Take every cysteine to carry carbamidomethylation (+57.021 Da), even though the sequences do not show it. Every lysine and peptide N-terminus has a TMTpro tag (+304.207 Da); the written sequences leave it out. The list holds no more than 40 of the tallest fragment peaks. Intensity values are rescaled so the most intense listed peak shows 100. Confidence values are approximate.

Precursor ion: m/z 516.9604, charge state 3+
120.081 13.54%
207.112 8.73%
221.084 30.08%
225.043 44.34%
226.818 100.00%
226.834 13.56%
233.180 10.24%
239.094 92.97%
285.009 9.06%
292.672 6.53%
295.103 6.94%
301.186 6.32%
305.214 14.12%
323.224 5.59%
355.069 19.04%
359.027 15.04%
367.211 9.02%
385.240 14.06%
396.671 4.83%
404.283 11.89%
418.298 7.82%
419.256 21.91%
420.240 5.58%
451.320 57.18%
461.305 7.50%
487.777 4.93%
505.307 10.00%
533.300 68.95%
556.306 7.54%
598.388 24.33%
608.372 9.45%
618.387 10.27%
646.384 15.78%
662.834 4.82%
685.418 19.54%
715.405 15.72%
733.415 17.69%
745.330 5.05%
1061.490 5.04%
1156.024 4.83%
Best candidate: NNISMSFK
Confidence: firm
Formula: C56[13C]14H115N13[15N]4O19S
Monoisotopic mass: 1547.8627 Da
Precursor error: -2.1 ppm
Matched intensity: 38%
Bonds covered: 7 of 7
Taxon: Bdellovibrio bacteriovorus
Precursor neutral mass: 1547.859 Da
Order taken from the database: none
Annotated peaks: 120.081 (F immonium) | 305.214 (cleaved tag) | 419.256 (b1+) | 451.320 (y1+) | 505.307 (a2+) | 533.300 (b2+) | 598.388 (y2+) | 618.387 (a3+) | 646.384 (b3+) | 685.418 (y3+) | 715.405 (b4-H2O+) | 733.415 (b4+)

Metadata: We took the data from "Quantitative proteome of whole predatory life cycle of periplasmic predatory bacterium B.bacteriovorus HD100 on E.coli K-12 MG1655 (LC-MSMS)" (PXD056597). Sample origin: Bdellovibrio bacteriovorus HD100. Proteins were subjected to digestion with trypsin. MS used: Orbitrap Fusion Lumos.